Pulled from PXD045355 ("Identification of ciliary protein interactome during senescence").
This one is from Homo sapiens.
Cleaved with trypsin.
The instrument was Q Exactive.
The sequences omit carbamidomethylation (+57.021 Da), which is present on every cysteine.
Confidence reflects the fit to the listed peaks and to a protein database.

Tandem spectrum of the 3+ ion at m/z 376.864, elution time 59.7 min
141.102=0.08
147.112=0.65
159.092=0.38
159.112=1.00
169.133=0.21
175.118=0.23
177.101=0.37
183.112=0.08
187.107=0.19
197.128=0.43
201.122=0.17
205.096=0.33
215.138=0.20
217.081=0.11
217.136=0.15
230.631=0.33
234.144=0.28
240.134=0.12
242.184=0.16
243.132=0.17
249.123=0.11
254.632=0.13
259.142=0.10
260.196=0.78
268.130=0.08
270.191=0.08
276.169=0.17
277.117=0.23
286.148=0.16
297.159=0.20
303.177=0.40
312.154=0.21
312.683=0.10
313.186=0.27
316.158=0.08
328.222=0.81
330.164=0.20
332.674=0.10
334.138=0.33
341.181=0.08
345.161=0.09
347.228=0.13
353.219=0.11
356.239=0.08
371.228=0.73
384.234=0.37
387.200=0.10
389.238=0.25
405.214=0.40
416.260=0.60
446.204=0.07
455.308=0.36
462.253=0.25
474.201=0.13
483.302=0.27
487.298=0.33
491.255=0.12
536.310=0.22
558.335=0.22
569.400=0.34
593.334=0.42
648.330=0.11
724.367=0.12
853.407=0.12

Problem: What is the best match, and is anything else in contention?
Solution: FKEMGFELK 99%

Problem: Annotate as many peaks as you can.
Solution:
ion	m/z
y1	147.11
y2	260.20
y3	389.24
y4	536.31
y6	724.37
y7	853.41
y8++	491.26
b2	276.17
b3	405.21
y2-H2O	242.18
y3-H2O	371.23
b2-NH3	259.14
b3-H2O	387.20
int. GFE	334.14
int. KEMG	446.20